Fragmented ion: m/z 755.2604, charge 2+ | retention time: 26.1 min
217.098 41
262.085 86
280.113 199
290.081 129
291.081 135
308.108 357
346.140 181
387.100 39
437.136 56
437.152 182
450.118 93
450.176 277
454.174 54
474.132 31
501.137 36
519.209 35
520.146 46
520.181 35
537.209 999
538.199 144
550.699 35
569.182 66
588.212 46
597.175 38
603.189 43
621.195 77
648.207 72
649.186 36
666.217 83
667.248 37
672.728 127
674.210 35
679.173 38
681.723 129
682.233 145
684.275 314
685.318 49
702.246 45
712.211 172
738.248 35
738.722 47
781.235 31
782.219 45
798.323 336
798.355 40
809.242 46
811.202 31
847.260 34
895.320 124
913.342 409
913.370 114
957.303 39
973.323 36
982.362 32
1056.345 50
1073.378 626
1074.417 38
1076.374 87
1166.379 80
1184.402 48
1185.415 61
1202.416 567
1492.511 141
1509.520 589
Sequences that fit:
1. FC[Carbamidomethyl]EC[Carbamidomethyl]DNFSC[Carbamidomethyl]DR, 99%
Molecular formula: C59H84N18O23S3
Theoretical neutral mass: 1508.5119 Da
Precursor mass error: -3.7 ppm
Matched intensity: 71%
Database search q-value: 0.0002
Observed mass: 1508.506 Da
Order not shown by the fragments: C9-R11
Matched peaks:
262.085,C[Carbamidomethyl]E-CO internal
280.113,a(2)
290.081,C[Carbamidomethyl]E internal
308.108,b(2)
437.152,b(3)
450.176,y(3)
520.181,y(4)-NH3
537.209,y(4)
569.182,a(4)
597.175,b(4)
667.248,y(5)-NH3
672.728,y(10)-H2O^2
681.723,y(10)^2
684.275,y(5)
712.211,b(5)
798.323,y(6)
895.320,y(7)-H2O
913.342,y(7)
973.323,b(7)
1056.345,y(8)-NH3
1073.378,y(8)
1184.402,y(9)-H2O
1185.415,y(9)-NH3
1202.416,y(9)
1509.520,p

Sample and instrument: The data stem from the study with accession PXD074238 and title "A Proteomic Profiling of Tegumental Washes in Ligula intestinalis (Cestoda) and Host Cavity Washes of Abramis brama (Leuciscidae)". Experimental condition: extract: PBS wash with protease inhibitors. For digestion, trypsin was used. Acquisition was done on timsTOF Pro.